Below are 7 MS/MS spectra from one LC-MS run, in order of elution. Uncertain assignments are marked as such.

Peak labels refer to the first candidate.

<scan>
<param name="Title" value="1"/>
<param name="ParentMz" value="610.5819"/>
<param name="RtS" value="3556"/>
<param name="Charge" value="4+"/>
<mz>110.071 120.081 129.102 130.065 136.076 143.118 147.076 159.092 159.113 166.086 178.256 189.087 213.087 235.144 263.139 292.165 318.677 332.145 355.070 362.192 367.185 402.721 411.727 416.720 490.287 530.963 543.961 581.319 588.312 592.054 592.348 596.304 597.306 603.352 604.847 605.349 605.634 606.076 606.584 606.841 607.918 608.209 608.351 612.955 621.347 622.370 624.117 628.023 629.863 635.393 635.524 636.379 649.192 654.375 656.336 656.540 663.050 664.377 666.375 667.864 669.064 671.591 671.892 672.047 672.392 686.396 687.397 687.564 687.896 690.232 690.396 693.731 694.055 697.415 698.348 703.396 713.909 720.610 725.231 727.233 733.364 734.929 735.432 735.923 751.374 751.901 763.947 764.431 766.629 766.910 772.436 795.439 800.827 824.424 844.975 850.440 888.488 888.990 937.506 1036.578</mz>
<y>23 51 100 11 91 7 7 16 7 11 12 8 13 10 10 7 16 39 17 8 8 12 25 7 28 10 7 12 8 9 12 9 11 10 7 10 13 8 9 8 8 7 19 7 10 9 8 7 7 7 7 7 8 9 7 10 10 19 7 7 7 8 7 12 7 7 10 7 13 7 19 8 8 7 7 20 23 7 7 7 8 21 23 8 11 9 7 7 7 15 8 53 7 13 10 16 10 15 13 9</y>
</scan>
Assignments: 332.145 is y(3)+ +PDT; 824.424 is y(7)+; 937.506 is y(8)+ +L; 1036.578 is y(9)+ +V; 664.377 is y(11)++ +YK; 713.909 is y(12)++ +V; 795.439 is y(13)++ +Y; 844.975 is y(14)++ +V; 888.488 is y(15)++ +S; 751.374 is b(6)+; 850.440 is b(7)+ +V; 751.901 is b(12)++; 703.396 is b(17)+++; 733.364 is b(6)-H2O+; 367.185 is b(6)-H2O++; 416.720 is b(7)-H2O++; 606.076 is p-H2O++++; 110.071 is imm H; 136.076 is imm Y; 888.990 is y(15)++ isotope
Leading candidate: RKESYSVYVYKVLKQVHPDT, probability 0.90

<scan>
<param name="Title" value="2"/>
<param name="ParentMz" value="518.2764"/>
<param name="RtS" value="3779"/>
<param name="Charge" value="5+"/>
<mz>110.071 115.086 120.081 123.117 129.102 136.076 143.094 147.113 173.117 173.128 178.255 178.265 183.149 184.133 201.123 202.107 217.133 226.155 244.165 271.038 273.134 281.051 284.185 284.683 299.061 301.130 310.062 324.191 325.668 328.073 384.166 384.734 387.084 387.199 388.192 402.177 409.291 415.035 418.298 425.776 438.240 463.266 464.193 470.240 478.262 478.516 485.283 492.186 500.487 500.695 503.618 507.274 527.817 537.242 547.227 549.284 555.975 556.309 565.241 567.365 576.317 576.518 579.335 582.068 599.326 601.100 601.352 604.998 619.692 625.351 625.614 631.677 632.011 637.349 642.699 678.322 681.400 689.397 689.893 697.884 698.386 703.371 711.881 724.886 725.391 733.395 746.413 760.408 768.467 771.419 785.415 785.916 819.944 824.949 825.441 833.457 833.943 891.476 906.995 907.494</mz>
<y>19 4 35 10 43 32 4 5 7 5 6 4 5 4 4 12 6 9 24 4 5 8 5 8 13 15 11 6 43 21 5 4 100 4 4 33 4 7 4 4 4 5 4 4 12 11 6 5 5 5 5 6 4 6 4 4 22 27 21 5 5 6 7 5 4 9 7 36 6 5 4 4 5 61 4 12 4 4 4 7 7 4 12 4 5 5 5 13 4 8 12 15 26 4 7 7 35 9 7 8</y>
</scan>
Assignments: 147.113 is y(1)+ +K; 244.165 is y(2)+ +P; 733.395 is y(11)++; 833.457 is y(13)++ +SL; 555.975 is y(13)+++; 906.995 is y(14)++ +F; 604.998 is y(14)+++; 637.349 is y(15)+++ +P; 402.177 is b(3)+ +TYH; 565.241 is b(4)+ +Y; 678.322 is b(5)+ +L; 388.192 is b(6)++ +P; 129.102 is y(1)-H2O+; 226.155 is y(2)-H2O+; 724.886 is y(11)-NH3++; 824.949 is y(13)-NH3++; 384.166 is b(3)-H2O+; 547.227 is b(4)-H2O+; 537.242 is a(4)+; 464.193 is internal YHY; 110.071 is imm H; 120.081 is imm F; 136.076 is imm Y; 556.309 is y(13)+++ isotope; 725.391 is y(11)-NH3++ isotope; 907.494 is y(14)++ isotope
Leading candidate: TYHYLPFSLPHRRPHFFFPK, probability 0.90

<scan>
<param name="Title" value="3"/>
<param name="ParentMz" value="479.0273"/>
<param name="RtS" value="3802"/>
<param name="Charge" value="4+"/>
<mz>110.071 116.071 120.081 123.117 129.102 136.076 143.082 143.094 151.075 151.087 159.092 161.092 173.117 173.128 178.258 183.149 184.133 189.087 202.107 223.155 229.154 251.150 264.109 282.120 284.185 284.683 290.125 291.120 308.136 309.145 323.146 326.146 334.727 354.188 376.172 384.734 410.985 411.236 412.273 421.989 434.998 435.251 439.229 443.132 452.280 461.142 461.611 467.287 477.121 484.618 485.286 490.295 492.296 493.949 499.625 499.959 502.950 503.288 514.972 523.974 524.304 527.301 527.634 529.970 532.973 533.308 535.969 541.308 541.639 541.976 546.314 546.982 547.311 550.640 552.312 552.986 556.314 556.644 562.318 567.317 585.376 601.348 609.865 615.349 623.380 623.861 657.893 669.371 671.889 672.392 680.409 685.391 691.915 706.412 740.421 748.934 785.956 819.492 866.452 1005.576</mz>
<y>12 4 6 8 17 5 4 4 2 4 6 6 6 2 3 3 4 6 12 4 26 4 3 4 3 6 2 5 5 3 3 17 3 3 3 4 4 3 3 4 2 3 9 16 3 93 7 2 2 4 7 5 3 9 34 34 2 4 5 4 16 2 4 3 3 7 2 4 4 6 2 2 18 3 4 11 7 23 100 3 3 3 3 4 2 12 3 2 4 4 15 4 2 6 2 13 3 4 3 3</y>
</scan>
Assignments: 229.154 is y(2)+ +PL; 492.296 is y(12)+++; 189.087 is b(2)+ +ST; 326.146 is b(3)+ +H; 439.229 is b(4)+ +I; 552.312 is b(5)+ +L; 866.452 is b(7)+ +QW; 785.956 is b(13)++; 524.304 is b(13)+++; 562.318 is b(14)+++ +N; 308.136 is b(3)-H2O+; 623.861 is b(10)-NH3++; 161.092 is a(2)+; 411.236 is a(4)+; 323.146 is internal HAN; 110.071 is imm H; 159.092 is imm W
Leading candidate: STHILQWLKRVHANPL, probability 0.90

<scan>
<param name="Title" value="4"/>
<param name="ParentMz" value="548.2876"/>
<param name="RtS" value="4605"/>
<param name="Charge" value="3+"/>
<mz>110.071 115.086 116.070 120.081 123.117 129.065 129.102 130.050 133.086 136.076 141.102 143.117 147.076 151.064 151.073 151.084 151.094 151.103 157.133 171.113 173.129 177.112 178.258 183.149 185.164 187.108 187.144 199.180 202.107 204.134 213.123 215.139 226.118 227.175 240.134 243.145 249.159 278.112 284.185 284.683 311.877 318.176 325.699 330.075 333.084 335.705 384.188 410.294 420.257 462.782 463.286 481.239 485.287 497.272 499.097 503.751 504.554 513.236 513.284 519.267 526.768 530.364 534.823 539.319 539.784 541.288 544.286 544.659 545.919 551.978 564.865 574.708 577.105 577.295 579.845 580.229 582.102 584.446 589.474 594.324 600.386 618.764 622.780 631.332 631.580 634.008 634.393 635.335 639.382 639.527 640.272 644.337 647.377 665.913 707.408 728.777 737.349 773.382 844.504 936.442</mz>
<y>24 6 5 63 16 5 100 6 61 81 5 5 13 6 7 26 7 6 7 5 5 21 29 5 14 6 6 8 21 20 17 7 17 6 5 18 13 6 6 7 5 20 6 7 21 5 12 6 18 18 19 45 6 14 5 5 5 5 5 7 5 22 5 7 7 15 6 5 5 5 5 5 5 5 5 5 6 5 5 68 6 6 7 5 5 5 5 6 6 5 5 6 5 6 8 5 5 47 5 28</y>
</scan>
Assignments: 204.134 is y(2)+ +KG; 318.176 is y(3)+ +N; 481.239 is y(4)+ +Y; 594.324 is y(5)+ +L; 707.408 is y(6)+ +I; 497.272 is b(5)+; 644.337 is b(6)+ +F; 773.382 is b(7)+ +E; 936.442 is b(8)+ +Y; 187.108 is y(2)-NH3+; 577.295 is y(5)-NH3+; 183.149 is a(2)+; 384.188 is internal PSQA; 120.081 is imm F; 136.076 is imm Y
Leading candidate: LPSQAFEYILYNKG, probability 0.99

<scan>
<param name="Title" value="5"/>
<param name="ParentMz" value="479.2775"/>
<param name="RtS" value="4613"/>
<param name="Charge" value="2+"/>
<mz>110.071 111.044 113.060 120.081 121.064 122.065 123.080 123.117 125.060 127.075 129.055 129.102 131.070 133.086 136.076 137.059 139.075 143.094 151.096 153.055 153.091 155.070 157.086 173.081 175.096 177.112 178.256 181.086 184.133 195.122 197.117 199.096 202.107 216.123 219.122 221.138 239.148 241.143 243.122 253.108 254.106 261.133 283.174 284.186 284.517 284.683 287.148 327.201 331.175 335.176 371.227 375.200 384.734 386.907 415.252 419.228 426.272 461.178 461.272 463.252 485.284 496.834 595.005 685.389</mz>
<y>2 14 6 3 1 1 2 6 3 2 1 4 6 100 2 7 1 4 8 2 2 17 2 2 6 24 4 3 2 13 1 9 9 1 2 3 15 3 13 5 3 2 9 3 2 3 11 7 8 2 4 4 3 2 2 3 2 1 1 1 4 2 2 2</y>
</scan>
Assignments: nothing assigned
Leading candidate: no confident match

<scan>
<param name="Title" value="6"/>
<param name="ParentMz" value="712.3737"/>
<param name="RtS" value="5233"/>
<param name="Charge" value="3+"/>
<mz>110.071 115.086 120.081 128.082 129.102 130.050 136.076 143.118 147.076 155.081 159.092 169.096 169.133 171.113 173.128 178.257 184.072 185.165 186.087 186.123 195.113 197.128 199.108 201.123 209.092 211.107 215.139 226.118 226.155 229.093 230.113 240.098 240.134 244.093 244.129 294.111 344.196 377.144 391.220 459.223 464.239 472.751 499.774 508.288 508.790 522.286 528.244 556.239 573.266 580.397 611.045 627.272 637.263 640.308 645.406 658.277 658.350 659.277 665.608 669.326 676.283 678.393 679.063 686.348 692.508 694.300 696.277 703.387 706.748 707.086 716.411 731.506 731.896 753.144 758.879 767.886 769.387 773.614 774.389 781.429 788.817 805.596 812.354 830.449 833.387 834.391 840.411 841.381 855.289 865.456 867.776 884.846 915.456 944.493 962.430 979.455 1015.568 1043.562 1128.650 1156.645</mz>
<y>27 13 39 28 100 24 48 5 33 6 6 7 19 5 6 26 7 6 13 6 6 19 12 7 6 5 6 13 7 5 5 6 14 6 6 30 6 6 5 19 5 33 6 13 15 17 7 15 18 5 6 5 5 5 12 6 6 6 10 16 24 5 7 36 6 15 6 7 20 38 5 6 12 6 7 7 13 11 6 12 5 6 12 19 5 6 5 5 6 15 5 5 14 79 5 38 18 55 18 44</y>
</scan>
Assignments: 147.076 is y(1)+ +Q; 294.111 is y(2)+ +M(ox); 979.455 is y(8)+; 716.411 is b(6)+; 830.449 is b(7)+ +N; 944.493 is b(8)+ +N; 472.751 is b(8)++; 1043.562 is b(9)+ +V; 522.286 is b(9)++; 1156.645 is b(10)+ +L; 130.050 is y(1)-NH3+; 230.113 is y(2)-CH4SO+; 915.456 is y(8)-CH4SO+; 962.430 is y(8)-NH3+; 464.239 is b(8)-NH3++; 1015.568 is a(9)+; 1128.650 is a(10)+; 344.196 is internal PVF; 377.144 is internal FDN; 459.223 is internal PVFD; 573.266 is internal PVFDN; 686.348 is internal PVFDNL; 120.081 is imm F; 136.076 is imm Y
Leading candidate: YPRISVNNVLPVFDNLM(ox)Q, probability 0.90

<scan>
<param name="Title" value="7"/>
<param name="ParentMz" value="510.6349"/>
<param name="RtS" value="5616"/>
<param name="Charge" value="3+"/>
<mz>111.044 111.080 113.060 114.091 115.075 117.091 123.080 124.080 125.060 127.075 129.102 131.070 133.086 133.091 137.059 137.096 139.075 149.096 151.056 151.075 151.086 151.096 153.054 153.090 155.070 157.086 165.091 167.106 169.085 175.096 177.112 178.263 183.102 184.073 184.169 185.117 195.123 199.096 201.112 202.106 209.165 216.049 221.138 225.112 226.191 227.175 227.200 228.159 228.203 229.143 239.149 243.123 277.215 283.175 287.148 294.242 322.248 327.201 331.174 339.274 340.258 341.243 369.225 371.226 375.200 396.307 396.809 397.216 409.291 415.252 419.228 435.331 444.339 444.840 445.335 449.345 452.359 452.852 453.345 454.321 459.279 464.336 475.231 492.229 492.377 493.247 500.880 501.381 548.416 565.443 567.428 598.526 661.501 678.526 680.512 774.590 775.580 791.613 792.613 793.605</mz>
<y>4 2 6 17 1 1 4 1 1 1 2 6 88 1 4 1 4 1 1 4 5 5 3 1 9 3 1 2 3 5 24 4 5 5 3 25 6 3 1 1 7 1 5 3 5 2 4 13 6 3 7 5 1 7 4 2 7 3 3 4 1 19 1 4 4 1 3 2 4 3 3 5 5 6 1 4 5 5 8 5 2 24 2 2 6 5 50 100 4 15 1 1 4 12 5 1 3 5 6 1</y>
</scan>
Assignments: nothing assigned
Leading candidate: unidentified

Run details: Sample: Homo sapiens. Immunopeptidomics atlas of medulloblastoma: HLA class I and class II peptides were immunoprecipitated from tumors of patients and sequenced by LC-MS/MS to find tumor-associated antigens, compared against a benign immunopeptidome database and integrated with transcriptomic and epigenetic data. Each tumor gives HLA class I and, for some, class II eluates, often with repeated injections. Tissue lysed in CHAPS buffer; HLA-I (W6/32) and HLA-II (Tü39/L243) immunoaffinity purification, TFA elution, ultrafiltration; some ZipTip C18 desalted, others direct injection; label-free DDA on Orbitrap Fusion Lumos. The sample: material: brain tumor tissue; clinical group: medulloblastoma; extract: HLA class II immunoprecipitation (Tü39 and L243). Digestion protocol: none (no protease). Mass spectrometer: Orbitrap Fusion Lumos. Fragmentation method: HCD.